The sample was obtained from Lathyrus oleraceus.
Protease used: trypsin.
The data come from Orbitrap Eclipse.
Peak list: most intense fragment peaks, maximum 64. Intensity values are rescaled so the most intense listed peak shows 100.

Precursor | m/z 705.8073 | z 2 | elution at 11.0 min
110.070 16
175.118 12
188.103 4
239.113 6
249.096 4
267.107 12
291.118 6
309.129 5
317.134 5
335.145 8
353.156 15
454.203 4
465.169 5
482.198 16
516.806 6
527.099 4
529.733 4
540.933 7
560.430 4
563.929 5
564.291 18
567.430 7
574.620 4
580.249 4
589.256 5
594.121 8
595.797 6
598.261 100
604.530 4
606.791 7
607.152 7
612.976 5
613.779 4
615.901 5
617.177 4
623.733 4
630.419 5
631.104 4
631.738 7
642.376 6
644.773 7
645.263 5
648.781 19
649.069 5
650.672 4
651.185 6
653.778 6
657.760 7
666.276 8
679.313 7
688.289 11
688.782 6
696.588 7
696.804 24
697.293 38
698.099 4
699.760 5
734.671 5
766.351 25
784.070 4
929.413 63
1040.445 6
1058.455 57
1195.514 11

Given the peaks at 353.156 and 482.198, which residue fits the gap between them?
The match is glutamate (E): gap 129.042, residue mass 129.043.

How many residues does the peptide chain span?
Residue count: 11.

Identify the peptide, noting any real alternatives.
NTHEYSDC[Carbamidomethyl]TKR 99%

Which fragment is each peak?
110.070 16 immonium H
175.118 12 y1
188.103 4 a2
239.113 6 internal TH
249.096 4 internal HE-18
267.107 12 internal HE
291.118 6 none
309.129 5 none
317.134 5 none
335.145 8 b3-18
353.156 15 b3
454.203 4 a4
465.169 5 b4-17
482.198 16 b4
516.806 6 none
527.099 4 none
529.733 4 y8(2+)
540.933 7 none
560.430 4 none
563.929 5 none
564.291 18 y4
567.430 7 none
574.620 4 none
580.249 4 none
589.256 5 y9-18(2+)
594.121 8 none
595.797 6 none
598.261 100 y9(2+)
604.530 4 none
606.791 7 none
607.152 7 none
612.976 5 none
613.779 4 none
615.901 5 none
617.177 4 none
623.733 4 none
630.419 5 none
631.104 4 none
631.738 7 none
642.376 6 none
644.773 7 none
645.263 5 b5
648.781 19 y10(2+)
649.069 5 none
650.672 4 none
651.185 6 none
653.778 6 none
657.760 7 none
666.276 8 none
679.313 7 y5
688.289 11 none
688.782 6 none
696.588 7 none
696.804 24 precursor-18(2+)
697.293 38 precursor-17(2+)
698.099 4 none
699.760 5 none
734.671 5 none
766.351 25 y6
784.070 4 none
929.413 63 y7
1040.445 6 y8-18
1058.455 57 y8
1195.514 11 y9

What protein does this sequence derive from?
Inactive ATP-dependent zinc metalloprotease FTSHI 5 (KIW84_063900, A0A9D4WB26, Pisum sativum), residues 121 to 131.

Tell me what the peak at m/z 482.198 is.
The signal at m/z 482.198 is annotated b4: the first 4 residues (NTHE), charge 1+.

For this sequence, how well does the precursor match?
Expected m/z 705.8070; deviation +0.5 ppm.

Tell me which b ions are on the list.
b3, b4 and b5.